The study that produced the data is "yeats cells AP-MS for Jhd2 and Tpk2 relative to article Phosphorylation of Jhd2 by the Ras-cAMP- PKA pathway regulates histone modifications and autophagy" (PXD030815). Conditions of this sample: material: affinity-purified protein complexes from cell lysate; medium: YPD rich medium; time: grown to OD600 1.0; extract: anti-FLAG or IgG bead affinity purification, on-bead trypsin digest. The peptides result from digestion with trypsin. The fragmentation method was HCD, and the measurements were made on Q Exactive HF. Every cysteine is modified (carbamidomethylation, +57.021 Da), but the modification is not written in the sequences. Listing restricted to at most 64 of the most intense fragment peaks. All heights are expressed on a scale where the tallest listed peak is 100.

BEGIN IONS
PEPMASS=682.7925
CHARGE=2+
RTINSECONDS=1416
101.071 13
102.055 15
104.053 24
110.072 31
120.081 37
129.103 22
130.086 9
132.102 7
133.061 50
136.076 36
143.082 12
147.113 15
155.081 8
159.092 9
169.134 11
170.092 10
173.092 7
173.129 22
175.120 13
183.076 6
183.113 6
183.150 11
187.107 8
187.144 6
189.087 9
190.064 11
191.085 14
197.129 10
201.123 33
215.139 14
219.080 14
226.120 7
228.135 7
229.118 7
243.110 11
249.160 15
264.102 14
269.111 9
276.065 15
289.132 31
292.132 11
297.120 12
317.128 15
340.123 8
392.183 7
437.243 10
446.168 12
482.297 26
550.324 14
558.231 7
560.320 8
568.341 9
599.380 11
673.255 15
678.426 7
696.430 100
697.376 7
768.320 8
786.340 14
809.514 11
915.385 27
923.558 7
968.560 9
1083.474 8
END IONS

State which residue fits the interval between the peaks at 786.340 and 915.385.
The residue mass of glutamate (E) is 129.043, which matches the gap of 129.045.

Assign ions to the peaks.
133.061 is y1 | 120.081 is imm. F | 110.072 is imm. H | 915.385 is b8 | 104.053 is imm. M | 673.255 is b6 | 102.055 is imm. E | 264.102 is y2 | 786.340 is b7 | 340.123 is SHD internal | 1083.474 is b10-H2O | 558.231 is b5

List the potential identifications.
FSHDADLEVSMN (0.99)

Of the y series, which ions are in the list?
y1 and y2.